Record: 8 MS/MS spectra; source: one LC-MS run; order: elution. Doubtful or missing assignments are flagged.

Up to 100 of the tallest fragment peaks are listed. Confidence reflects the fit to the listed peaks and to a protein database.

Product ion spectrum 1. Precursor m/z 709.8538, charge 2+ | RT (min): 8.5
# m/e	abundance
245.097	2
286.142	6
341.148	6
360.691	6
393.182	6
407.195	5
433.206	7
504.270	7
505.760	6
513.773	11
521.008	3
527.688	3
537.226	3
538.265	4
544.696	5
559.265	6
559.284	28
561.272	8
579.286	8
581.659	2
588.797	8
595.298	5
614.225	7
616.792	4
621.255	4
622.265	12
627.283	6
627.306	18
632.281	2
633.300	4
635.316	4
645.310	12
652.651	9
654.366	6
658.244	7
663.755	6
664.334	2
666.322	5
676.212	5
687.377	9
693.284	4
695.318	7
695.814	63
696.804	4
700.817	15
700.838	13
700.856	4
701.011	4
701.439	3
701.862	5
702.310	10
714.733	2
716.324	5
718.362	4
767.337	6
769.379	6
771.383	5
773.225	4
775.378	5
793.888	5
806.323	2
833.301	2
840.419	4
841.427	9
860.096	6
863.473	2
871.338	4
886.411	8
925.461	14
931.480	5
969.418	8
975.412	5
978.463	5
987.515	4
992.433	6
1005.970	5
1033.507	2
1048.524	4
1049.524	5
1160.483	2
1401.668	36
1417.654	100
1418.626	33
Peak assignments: 627.31 (y(5)+), 579.29 (b(5)+), 561.27 (b(5)-H2O+), 769.38 (y(7)+), 840.42 (y(8)+), 633.30 (b(6)-NH3+)
Proposed sequence: QEIHAAAAPEPER
Reliability: 90%
Next best: n/a
Modified residues: none
Error: -1.4 ppm
Share of listed intensity explained: 7%
Backbone bonds with an ion: 3 of 12
From protein: DNA mismatch repair protein MutL (mutL, B2ULE2)
Neutral mass: 1417.693 Da

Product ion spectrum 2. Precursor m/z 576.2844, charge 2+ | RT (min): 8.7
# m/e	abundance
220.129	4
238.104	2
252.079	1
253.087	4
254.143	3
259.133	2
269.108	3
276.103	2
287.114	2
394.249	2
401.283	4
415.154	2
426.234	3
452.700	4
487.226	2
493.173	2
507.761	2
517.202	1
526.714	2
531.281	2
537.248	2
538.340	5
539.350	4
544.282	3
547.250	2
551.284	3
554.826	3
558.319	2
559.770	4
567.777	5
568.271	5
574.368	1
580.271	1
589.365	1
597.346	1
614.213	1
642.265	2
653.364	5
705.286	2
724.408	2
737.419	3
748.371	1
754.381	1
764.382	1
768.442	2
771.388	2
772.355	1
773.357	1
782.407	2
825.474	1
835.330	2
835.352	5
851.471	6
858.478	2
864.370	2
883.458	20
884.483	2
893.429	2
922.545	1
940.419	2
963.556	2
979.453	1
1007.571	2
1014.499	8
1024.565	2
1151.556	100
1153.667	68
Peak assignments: 1151.56 (p+), 883.46 (y(7)+), 1014.50 (y(8)+), 567.78 (p-NH3++), 538.34 (y(4)+), 653.36 (y(5)+), 401.28 (y(3)+), 269.11 (b(2)+), 864.37 (b(7)+), 507.76 (y(8)++), 782.41 (y(6)+), 614.21 (b(5)+)
Proposed sequence: HMTEDHLIR
Reliability: 99%
Next best: n/a
Modified residues: none
Error: -0.9 ppm
Share of listed intensity explained: 46%
Backbone bonds with an ion: 7 of 8
From protein: Methanolan biosynthesis EpsI domain-containing protein (Amuc_1469, B2UL18)
Neutral mass: 1150.554 Da

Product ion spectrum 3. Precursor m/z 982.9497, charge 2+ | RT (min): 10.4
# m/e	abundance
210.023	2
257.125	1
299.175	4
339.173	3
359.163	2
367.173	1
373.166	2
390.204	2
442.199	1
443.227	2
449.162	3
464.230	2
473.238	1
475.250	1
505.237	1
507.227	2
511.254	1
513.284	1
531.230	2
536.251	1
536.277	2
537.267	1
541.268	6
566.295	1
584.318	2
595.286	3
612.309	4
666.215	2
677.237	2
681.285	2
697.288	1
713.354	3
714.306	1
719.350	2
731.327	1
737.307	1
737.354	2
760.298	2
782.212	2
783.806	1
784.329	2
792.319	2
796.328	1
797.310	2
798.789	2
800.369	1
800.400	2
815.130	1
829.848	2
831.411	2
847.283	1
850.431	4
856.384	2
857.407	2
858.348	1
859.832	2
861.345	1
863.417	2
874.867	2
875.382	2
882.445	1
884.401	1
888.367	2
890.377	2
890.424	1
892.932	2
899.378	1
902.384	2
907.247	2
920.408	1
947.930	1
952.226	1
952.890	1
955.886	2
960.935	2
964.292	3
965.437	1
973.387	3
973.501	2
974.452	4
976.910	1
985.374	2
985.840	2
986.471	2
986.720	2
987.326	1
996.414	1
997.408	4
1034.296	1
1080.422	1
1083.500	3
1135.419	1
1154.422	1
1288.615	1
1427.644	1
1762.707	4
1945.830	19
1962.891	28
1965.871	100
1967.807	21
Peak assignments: 541.27 (b(7)+), 974.45 (p-NH3++), 612.31 (b(8)+), 713.35 (b(9)+), 595.29 (b(8)-NH3+), 857.41 (b(11)+), 800.40 (b(10)+), 719.35 (y(6)+), 390.20 (y(3)+), 257.13 (b(3)+), 367.17 (b(5)-H2O+), 442.20 (b(6)+)
Proposed sequence: AANAGGVATSGLEM[+15.9949]SQNSQR
Reliability: 90%
Next best: n/a
Modified residues: oxidation on M14
Error: -8.6 ppm
Share of listed intensity explained: 9%
Backbone bonds with an ion: 9 of 19
From protein: Glutamate dehydrogenase (Amuc_2051, B2UP90)
Neutral mass: 1963.885 Da

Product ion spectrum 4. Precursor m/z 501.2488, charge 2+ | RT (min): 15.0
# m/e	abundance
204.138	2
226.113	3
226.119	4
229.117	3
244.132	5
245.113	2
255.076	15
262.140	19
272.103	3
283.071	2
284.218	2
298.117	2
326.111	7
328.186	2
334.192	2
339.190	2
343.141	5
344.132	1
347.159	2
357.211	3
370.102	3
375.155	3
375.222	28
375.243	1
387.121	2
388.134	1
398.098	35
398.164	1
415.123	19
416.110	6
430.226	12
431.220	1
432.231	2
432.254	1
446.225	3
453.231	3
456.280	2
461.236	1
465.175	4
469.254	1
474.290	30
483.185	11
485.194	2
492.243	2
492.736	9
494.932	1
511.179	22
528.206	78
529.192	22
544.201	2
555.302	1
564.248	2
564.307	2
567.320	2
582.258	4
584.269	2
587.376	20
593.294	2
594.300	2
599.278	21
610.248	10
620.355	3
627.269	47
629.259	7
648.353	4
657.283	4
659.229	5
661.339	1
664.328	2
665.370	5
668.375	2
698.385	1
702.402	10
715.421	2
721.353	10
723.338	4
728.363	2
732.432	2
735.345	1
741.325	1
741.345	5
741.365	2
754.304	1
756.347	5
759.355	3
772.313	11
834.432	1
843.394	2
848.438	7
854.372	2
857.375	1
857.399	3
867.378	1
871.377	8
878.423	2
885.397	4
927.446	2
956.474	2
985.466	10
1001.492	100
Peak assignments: 528.21 (b(5)+), 398.10 (b(4)-NH3+), 474.29 (y(3)+), 511.18 (b(5)-NH3+), 587.38 (y(4)+), 415.12 (b(4)+), 702.40 (y(5)+), 492.74 (p-NH3++), 272.10 (a(3)+), 456.28 (y(3)-H2O+), 492.24 (p-H2O++), 283.07 (b(3)-NH3+)
Proposed sequence: [-17.0265]-QMGDIIWR
Reliability: 40%
Next best: n/a
Neutral mass: 1000.483 Da

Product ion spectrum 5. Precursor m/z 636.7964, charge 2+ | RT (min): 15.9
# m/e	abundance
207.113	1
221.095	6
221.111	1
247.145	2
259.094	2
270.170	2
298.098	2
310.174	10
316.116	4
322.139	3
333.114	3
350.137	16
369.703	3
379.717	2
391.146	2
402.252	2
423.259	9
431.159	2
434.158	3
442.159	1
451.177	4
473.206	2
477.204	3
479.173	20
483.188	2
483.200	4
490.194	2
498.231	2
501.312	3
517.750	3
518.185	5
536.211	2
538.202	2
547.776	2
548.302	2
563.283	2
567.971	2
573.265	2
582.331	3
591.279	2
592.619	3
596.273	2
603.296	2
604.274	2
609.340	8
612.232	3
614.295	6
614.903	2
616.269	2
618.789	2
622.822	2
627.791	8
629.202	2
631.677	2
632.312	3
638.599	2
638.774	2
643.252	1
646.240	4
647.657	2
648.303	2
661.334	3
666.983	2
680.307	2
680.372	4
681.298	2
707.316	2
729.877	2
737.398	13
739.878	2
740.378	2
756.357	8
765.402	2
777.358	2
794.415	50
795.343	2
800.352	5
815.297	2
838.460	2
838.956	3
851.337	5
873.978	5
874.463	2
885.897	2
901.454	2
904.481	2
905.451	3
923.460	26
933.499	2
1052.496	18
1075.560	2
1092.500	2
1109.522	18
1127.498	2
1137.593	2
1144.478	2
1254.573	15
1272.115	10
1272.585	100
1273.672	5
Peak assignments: 1272.59 (p+), 794.42 (y(7)+), 923.46 (y(8)+), 479.17 (b(4)+), 1052.50 (y(9)+), 1109.52 (y(10)+), 350.14 (b(3)+), 737.40 (y(6)+), 310.17 (y(2)+), 423.26 (y(3)+), 609.34 (y(4)+), 627.79 (p-H2O++), 221.10 (b(2)+), 518.19 (b(5)-H2O+), 316.12 (internal GEE), 680.37 (y(5)+), 646.24 (b(7)-H2O+), 517.75 (y(9)-H2O++), 905.45 (y(8)-H2O+), 322.14 (a(3)+), 1092.50 (y(10)-NH3+)
Proposed sequence: YGEEGGAWLYK
Reliability: 99%
Next best: n/a
Modified residues: none
Error: -3.1 ppm
Share of listed intensity explained: 62%
Backbone bonds with an ion: 9 of 10
From protein: non-specific serine/threonine protein kinase (Amuc_1421, B2UKX1)
Neutral mass: 1271.578 Da

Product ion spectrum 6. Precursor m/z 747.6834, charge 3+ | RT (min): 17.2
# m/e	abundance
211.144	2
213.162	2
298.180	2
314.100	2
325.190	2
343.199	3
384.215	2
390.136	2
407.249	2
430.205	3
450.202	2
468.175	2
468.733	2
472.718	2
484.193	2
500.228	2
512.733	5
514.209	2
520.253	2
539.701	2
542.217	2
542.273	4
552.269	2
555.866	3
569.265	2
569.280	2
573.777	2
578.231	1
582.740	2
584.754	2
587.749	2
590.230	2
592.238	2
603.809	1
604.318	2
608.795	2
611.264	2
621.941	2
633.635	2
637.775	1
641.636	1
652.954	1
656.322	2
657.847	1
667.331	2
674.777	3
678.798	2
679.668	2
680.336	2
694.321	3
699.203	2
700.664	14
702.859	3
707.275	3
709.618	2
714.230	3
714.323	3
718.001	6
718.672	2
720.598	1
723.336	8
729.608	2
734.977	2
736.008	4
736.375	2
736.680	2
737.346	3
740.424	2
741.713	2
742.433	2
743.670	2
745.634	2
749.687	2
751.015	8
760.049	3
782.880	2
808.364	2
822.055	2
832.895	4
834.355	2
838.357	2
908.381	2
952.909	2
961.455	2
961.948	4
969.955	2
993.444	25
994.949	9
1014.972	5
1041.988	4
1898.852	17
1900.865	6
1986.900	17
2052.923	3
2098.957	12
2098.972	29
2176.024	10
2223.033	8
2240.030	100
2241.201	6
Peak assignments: 2098.97 (y(19)+), 993.44 (y(18)++), 1898.85 (y(17)+), 832.90 (y(15)++), 343.20 (b(4)+), 325.19 (b(4)-H2O+), 808.36 (b(15)-H2O++), 603.81 (y(11)++)
Proposed sequence: AALSSM[+15.9949]EEAEHFNSLGALYGK
Reliability: 90%
Next best: n/a
Modified residues: oxidation on M6
Error: -6.1 ppm
Share of listed intensity explained: 18%
Backbone bonds with an ion: 5 of 20
From protein: Alanine racemase (Amuc_1850, B2UN53)
Neutral mass: 2240.028 Da

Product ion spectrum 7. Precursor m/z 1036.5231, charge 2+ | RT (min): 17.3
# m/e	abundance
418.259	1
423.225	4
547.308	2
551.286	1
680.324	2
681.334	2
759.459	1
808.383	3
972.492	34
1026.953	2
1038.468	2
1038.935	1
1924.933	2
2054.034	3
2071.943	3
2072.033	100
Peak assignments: 2072.03 (p+), 972.49 (y(18)++), 423.23 (internal PPLD), 808.38 (b(8)+), 547.31 (y(5)+), 680.32 (b(7)+), 551.29 (b(6)+), 759.46 (y(7)+)
Proposed sequence: GAPPLDEQSTSTEVLETGIK
Reliability: 90%
Next best: n/a
Modified residues: none
Error: -0.2 ppm
Share of listed intensity explained: 90%
Backbone bonds with an ion: 6 of 19
From protein: ATP synthase subunit beta (atpD, B2UNX4)
Neutral mass: 2071.032 Da

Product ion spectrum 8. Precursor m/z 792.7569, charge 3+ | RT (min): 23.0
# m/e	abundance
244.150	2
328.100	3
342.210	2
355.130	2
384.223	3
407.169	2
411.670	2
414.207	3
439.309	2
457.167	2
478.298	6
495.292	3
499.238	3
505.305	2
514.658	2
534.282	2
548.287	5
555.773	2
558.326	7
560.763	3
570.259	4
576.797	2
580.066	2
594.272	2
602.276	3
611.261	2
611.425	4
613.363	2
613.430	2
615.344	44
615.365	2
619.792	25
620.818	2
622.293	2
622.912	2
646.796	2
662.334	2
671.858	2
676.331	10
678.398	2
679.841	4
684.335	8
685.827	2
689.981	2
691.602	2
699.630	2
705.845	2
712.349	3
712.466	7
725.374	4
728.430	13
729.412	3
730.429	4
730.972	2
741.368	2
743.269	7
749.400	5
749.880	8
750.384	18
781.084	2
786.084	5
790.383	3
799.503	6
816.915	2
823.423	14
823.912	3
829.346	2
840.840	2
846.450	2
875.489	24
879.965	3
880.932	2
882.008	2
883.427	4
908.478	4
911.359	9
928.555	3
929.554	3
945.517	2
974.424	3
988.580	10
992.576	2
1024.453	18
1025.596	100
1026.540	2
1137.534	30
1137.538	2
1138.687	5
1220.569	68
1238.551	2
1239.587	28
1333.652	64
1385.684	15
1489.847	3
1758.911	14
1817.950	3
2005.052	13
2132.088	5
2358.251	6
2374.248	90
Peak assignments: 1025.60 (y(9)+), 1220.57 (b(12)-H2O+), 1333.65 (b(13)-H2O+), 1137.53 (b(11)+), 619.79 (b(12)++), 1024.45 (b(10)+), 676.33 (b(13)++), 911.36 (b(9)+), 743.27 (b(7)+), 712.47 (y(6)+), 799.50 (y(7)+), 1138.69 (y(10)+), 611.43 (y(5)+), 883.43 (b(17)++), 823.91 (b(16)-H2O++), 929.55 (y(8)+ isotope), 560.76 (b(11)-NH3++), 928.56 (y(8)+), 411.67 (b(8)-H2O++)
Proposed sequence: HAADM[+15.9949]NSPALITLPESTPLILR
Reliability: 90%
Next best: n/a
Modified residues: oxidation on M5
Error: -1.3 ppm
Share of listed intensity explained: 44%
Backbone bonds with an ion: 10 of 21
From protein: TPR repeat-containing protein (Amuc_1776, B2UMN8)
Neutral mass: 2375.249 Da
Likely co-fragmented peptide: AGLQDENRPIGSFLFLGPTGVGK, 3+, precursor 791.75. Ions: 558.33 (y(6)+), 615.34 (y(7)+), 728.43 (y(8)+), 988.58 (y(10)+), 1385.68 (b(13)+), 1489.85 (y(15)+), 1758.91 (b(16)+)

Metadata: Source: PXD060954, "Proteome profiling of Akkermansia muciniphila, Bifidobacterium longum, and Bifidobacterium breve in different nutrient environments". Species: Akkermansia muciniphila ATCC BAA-835. The peptides result from digestion with trypsin. Run on timsTOF Pro.